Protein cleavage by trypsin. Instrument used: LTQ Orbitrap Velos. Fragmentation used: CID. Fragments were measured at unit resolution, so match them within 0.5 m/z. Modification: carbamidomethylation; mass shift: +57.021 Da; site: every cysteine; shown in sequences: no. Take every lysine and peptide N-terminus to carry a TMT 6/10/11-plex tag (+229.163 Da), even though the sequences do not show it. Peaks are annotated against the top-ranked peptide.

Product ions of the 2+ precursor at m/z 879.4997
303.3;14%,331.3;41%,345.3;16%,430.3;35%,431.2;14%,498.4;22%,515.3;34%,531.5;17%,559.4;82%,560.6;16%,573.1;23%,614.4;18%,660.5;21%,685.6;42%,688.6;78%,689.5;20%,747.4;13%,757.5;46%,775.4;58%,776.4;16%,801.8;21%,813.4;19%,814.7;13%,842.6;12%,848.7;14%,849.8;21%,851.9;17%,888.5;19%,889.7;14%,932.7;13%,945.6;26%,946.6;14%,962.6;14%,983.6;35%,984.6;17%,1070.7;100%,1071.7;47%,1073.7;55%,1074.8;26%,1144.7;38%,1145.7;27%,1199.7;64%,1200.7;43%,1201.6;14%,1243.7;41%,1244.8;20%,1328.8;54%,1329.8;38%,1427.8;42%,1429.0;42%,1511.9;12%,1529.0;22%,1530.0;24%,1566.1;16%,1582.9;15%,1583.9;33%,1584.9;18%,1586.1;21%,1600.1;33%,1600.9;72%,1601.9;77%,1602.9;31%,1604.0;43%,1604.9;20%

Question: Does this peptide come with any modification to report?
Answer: Negative.

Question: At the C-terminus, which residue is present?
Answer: Residue: arginine (R).

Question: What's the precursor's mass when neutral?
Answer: Applying (m/z − 1.00728) × 2 yields 1756.985 Da.

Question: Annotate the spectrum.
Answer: y3 +GLR = 345.3, y5 +GL = 515.3, y6 +V = 614.4, y7 +A = 685.6, y8 +Q = 813.4, y10 +LG = 983.6, y11 +S = 1070.7, y12 +E = 1199.7, y13 +E = 1328.8, y14 +V = 1427.8, b1 +T = 331.3, b2 +V = 430.3, b3 +E = 559.4, b4 +E = 688.6, b5 +S = 775.4, b6 +L = 888.5, b7 +G = 945.6, b8 +Q = 1073.7, b9 +A = 1144.7, b10 +V = 1243.7, b14 = 1583.9, y5-NH3 = 498.4, b5-H2O = 757.5, a1 = 303.3, a3 = 531.5, a4 = 660.5, a5 = 747.4, b2 isotope = 431.2, b4 isotope = 689.5, b5 isotope = 776.4, b7 isotope = 946.6, y10 isotope = 984.6, y11 isotope = 1071.7, b8 isotope = 1074.8, b9 isotope = 1145.7, y12 isotope = 1200.7, b10 isotope = 1244.8, y13 isotope = 1329.8, b14 isotope = 1584.9

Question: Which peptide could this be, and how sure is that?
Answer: TVEESLGQAVGLGLR
Assignment confidence: confident
Runners-up: none

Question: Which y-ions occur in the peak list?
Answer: y3, y5, y6, y7, y8, y10, y11, y12, y13 and y14.

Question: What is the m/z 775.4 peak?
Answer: The ion b5 gives the peak at m/z 775.4; it corresponds to the first 5 residues (TVEES), charge 1+.